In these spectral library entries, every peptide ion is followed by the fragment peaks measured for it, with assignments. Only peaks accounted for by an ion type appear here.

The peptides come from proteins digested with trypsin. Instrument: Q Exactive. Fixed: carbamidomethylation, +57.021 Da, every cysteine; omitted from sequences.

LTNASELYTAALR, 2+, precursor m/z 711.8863
```
136.076 <24> [Imm-Y]
141.066 <7> [internal AS-H2O]
158.093 <23> [y1-NH3]
159.077 <7> [internal AS]
175.119 <33> [y1]
186.088 <19> [internal NA]
187.144 <19> [a2]
197.129 <15> [b2-H2O]
199.072 <6> [internal SE-H2O]
215.140 <15> [b2]
216.098 <20> [internal TN]
217.082 <6> [internal SE]
271.176 <6> [y2-NH3]
287.136 <8> [internal TNA]
311.171 <17> [b3-H2O]
329.182 <10> [b3]
359.243 <7> [y3]
430.280 <8> [y4]
487.252 <5> [b5]
531.326 <29> [y5]
694.390 <61> [y6]
807.477 <51> [y7]
936.518 <43> [y8]
1005.531 <7> [y9-H2O]
1023.549 <100> [y9]
1094.586 <39> [y10]
1191.601 <5> [y11-NH3]
1208.636 <42> [y11]
```
Certainty: 0.99

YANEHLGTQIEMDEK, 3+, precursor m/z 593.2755
```
101.070 <6> [Imm-Q]
102.056 <5> [Imm-E]
110.072 <18> [Imm-H]
129.102 <15> [y1-H2O]
130.086 <7> [y1-NH3]
136.076 <100> [Imm-Y]
147.113 <7> [y1]
207.113 <19> [a2]
235.107 <5> [b2]
245.077 <3> [internal DE]
249.098 <3> [internal EH-H2O]
258.145 <11> [y2-H2O]
267.109 <4> [internal EH]
276.157 <10> [y2]
363.141 <5> [internal NEH-H2O]
381.152 <7> [internal NEH]
391.182 <4> [y3]
452.188 <6> [internal ANEH]
522.224 <7> [y4]
651.266 <8> [y5]
764.347 <5> [y6]
1050.478 <4> [y9]
```
Certainty: 0.99

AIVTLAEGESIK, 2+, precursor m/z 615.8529
```
102.056 <4> [Imm-E]
130.087 <7> [y1-NH3]
147.113 <14> [y1]
157.134 <100> [a2]
173.129 <12> [internal VT-CO]
183.114 <7> [internal VT-H2O]
185.129 <73> [b2]
187.072 <8> [internal EG]
187.145 <14> [internal TL-CO]
201.088 <6> [internal AE]
201.124 <16> [internal VT]
215.140 <6> [internal TL]
256.094 <4> [internal GES-H2O]
258.109 <5> [internal AEG]
260.198 <4> [y2]
268.167 <4> [internal TLA-H2O]
274.104 <6> [internal GES]
284.197 <7> [b3]
286.178 <5> [internal TLA]
347.230 <20> [y3]
367.235 <12> [b4-H2O]
385.246 <7> [b4]
476.275 <4> [y4]
533.295 <25> [y5]
644.331 <5> [y6-H2O]
662.337 <18> [y6]
733.374 <47> [y7]
846.461 <23> [y8]
947.507 <37> [y9]
1046.573 <16> [y10]
```
Certainty: 0.99